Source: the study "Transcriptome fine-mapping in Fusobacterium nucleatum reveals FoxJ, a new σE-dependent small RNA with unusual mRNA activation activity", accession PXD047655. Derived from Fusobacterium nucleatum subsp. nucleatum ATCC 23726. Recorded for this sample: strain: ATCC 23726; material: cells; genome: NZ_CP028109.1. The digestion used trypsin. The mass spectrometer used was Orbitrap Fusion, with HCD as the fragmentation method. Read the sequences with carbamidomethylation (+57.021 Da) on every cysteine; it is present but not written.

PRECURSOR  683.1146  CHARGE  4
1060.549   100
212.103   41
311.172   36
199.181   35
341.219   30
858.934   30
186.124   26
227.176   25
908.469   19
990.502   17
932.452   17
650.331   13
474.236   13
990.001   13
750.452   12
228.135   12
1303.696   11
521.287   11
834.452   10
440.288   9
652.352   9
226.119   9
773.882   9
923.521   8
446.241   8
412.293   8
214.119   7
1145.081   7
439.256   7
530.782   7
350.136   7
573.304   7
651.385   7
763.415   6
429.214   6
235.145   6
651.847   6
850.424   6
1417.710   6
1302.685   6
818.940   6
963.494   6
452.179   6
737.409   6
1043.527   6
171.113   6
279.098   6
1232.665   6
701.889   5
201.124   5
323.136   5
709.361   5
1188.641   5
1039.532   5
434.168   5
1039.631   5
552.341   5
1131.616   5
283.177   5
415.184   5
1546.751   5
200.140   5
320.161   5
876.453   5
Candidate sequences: {"ILNVPNVYVGIEDNKPEAIESMRK selected as M+1": 0.90}
Chemical formula: C120H198N32O38S; Theoretical neutral mass: 2727.4266 Da; Cleavages seen: 17 of 23; Order not shown by the fragments: P5-N6, G10-I11, S21-K24
Peaks accounted for: y4 = 521.287, y5 = 650.331, y6 = 763.415, y7 = 834.452, y8 = 963.494, y9 = 1060.549, y9++ = 530.782, y10 = 1188.641, y11 = 1302.685, y11++ = 651.847, y12 = 1417.710, y12++ = 709.361, y13 = 1546.751, y13++ = 773.882, y15++ = 858.934, y16++ = 908.469, y17++ = 990.001, y18++ = 1039.532, y20++ = 1145.081, b2 = 227.176, b3 = 341.219, b4 = 440.288, b6 = 651.385, b7 = 750.452, y9-NH3 = 1043.527, y15-NH3++ = 850.424, a2 = 199.181, a4 = 412.293, int GI = 171.113, int NV-CO = 186.124, int LN-CO = 200.140, int PN = 212.103, int NV = 214.119, int LN = 228.135, int NVP = 311.172, int YVG = 320.161, int GIED = 415.184, int PNVY = 474.236, int PNVYV = 573.304, y11++ isotope = 652.352, y17++ isotope = 990.502, y11 isotope = 1303.696